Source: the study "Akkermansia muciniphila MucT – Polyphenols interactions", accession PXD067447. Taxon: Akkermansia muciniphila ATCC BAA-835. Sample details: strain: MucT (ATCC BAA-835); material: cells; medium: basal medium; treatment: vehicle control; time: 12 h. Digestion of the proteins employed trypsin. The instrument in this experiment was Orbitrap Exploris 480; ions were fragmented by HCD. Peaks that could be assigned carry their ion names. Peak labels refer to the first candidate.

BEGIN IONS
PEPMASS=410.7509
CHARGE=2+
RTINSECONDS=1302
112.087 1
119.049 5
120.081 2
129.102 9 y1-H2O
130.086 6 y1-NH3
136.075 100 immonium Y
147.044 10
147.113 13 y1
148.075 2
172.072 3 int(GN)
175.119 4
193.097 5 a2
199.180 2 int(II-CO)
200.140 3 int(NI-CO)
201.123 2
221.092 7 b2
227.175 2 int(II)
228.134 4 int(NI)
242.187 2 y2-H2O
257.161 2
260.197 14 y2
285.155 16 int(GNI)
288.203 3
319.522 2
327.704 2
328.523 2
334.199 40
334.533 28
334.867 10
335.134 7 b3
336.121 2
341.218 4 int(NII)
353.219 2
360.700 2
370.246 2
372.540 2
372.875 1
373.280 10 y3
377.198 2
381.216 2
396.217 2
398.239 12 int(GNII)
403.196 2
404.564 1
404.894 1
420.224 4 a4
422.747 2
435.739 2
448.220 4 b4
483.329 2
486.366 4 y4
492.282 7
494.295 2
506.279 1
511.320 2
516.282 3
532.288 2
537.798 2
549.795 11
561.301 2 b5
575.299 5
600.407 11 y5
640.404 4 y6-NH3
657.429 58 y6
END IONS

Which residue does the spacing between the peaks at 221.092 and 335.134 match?
For a gap of 114.042, the match is asparagine (N), with residue mass 114.043.

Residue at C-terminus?
Lysine, symbol K.

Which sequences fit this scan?
YGNIILK 99%